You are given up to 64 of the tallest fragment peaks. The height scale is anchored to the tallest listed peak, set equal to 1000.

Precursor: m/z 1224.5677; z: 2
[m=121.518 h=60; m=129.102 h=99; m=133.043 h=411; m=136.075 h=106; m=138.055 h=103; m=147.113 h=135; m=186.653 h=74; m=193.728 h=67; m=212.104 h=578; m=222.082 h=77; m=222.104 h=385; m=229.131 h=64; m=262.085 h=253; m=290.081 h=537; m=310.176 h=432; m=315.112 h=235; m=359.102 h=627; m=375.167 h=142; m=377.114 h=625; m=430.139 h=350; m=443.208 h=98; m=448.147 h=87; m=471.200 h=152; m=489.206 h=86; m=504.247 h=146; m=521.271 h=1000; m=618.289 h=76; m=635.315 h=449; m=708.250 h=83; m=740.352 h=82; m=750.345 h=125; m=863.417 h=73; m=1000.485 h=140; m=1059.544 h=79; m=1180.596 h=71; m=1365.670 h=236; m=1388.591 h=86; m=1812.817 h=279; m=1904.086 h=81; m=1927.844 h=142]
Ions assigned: y4 521.271, b3-H2O 359.102, b3 377.114, internal NP 212.104, b2 290.081, y5 635.315, y2 310.176, a1 133.043, b4-H2O 430.139, b16 1812.817, a2 262.085, internal PGC[Carbamidomethyl] 315.112, internal PGC[Carbamidomethyl]GV 471.200, y4-NH3 504.247, internal PNY 375.167, y17^2+ 1000.485, y1 147.113, y6 750.345, Y immonium 136.075, y1-H2O 129.102, b4 448.147, b12 1388.591, internal NPNY 489.206, y9 1059.544, y5-NH3 618.289, y7 863.417
Top hit: C[Carbamidomethyl]ESAPGC[Carbamidomethyl]GVWQRPVIDNPNYK as its M+1 isotope
ID confidence: 90%
Formula: C105H159N31O33S2
Explained intensity: 82%
Backbone bonds with an ion: 10 of 20
Protein's organism: Homo sapiens
Observed mass: 2447.121 Da (M+1 peak)

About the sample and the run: The sample was obtained from Homo sapiens. Conditions of this sample: material: colon tissue; method: LC-MS/MS, Q Exactive HF. Digest: trypsin. Peptides were fragmented with HCD.